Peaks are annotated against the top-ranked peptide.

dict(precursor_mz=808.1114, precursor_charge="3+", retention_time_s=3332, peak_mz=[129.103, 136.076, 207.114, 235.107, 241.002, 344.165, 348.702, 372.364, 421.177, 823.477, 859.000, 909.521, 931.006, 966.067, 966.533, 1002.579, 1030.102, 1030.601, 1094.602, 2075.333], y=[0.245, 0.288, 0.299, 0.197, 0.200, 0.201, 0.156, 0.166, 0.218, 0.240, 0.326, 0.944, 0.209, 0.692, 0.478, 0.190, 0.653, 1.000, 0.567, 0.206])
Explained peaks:
136.08,immonium Y
207.11,a2
235.11,b2
421.18,b4
823.48,y14 2+
859.00,y15 2+
909.52,y16 2+
966.07,y17 2+
1030.10,y19 2+
1030.60,y19 2+ M+1
1094.60,y20 2+
Proposed peptides:
  AYEGAITAVSYAEILLNQAIRR [highly likely, 90%]
Mods: none | Chemical formula: C108H176N30O33 | Theoretical neutral mass: 2421.3016 Da | Precursor error: +4.4 ppm | Bond coverage: 7 of 21 | Observed mass: 2421.312 Da | Termini: one end was not made by the enzyme

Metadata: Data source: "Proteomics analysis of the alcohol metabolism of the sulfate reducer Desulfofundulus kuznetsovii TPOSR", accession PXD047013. The sample originates from Desulfofundulus sp. TPOSR. Proteolytic enzyme: trypsin. Acquisition details: instrument Orbitrap Exploris 480, fragmentation HCD.